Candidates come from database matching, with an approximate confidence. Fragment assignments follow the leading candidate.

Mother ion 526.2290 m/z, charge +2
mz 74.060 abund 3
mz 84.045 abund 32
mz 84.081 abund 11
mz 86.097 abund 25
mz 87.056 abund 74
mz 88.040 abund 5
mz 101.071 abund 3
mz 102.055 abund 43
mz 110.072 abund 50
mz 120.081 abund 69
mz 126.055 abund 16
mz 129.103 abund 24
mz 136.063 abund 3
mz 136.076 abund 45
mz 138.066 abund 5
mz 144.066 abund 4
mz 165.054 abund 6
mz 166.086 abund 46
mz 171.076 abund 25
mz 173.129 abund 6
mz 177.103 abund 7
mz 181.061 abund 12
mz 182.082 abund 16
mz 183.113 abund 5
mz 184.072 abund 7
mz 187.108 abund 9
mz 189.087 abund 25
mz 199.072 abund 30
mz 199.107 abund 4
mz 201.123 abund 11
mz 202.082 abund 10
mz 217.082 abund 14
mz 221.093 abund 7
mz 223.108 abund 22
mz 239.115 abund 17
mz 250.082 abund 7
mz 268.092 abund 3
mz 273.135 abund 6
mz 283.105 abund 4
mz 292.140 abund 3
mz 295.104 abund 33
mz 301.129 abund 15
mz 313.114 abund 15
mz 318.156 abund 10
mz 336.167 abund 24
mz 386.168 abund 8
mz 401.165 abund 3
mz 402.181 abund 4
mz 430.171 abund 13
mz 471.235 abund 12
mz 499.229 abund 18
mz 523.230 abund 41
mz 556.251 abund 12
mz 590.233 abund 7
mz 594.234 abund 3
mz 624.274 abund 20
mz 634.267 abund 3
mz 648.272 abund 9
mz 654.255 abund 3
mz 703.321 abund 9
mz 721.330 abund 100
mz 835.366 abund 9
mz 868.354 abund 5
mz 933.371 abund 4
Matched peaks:
* 166.09 = y1
* 223.11 = y2
* 386.17 = y3
* 523.23 = y4
* 624.27 = y5
* 721.33 = y6
* 835.37 = y7
* 217.08 = b2
* 703.32 = y6-H2O
* 199.07 = b2-H2O
* 313.11 = b3-H2O
* 648.27 = b6-H2O
* 868.35 = b8-H2O
* 102.06 = a1
* 189.09 = a2
* 184.07 = internal SN-H2O
* 199.11 = internal PT
* 202.08 = internal SN
* 221.09 = internal YG
* 239.12 = internal TH
* 273.14 = internal HY-CO
* 301.13 = internal HY
* 318.16 = internal PTH-H2O
* 336.17 = internal PTH
* 499.23 = internal PTHY
* 556.25 = internal PTHYG
* 74.06 = immonium T
* 84.05 = immonium E-H2O
* 87.06 = immonium N
* 110.07 = immonium H
* 120.08 = immonium F
* 136.08 = immonium Y
Possible sequences:
1) ESNPTHYGF (confident, 99%)
Mods: none
Elemental formula: C47H62N12O16
Theoretical neutral mass: 1050.4407 Da
Share of listed intensity explained: 73%
Backbone bonds with an ion: 7 of 8
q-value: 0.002

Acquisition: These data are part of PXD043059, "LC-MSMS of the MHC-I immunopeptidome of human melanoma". Organism: Homo sapiens. The sample: extract: MHC class I immunoprecipitated peptides. The analysis was done without digesting the sample with a protease. Measured on orbitrap.